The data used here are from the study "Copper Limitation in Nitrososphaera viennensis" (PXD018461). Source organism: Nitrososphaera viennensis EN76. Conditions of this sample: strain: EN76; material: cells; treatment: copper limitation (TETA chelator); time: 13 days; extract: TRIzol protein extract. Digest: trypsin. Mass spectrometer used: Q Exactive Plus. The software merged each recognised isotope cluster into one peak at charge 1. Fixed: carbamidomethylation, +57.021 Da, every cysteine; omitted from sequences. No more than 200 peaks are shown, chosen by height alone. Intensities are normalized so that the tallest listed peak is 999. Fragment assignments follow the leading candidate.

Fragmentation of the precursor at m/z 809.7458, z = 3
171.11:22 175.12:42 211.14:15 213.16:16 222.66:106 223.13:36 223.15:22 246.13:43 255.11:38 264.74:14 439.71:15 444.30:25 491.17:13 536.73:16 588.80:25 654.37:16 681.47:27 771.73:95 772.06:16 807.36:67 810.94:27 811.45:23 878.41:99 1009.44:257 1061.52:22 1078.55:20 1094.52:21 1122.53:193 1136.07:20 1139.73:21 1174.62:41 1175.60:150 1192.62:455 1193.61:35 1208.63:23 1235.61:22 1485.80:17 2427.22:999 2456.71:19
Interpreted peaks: 175.12 -> y1, 211.14 -> int. IP, 222.66 -> y3(2+), 255.11 -> b2-NH3, 439.71 -> b8(2+), 444.30 -> y3, 807.36 -> b7, 878.41 -> b8, 1009.44 -> b9, 1061.52 -> b20-H2O(2+), 1078.55 -> y20(2+), 1122.53 -> b10, 1174.62 -> y11-H2O, 1175.60 -> y11-NH3, 1192.62 -> y11, 1235.61 -> b11, 2427.22 -> parent
Ranked matches:
1. DRISGYDAMIIPGGFAFGDRLR, probability 90%
PTMs: none | Mass error: -0.4 ppm | Species: Nitrososphaera viennensis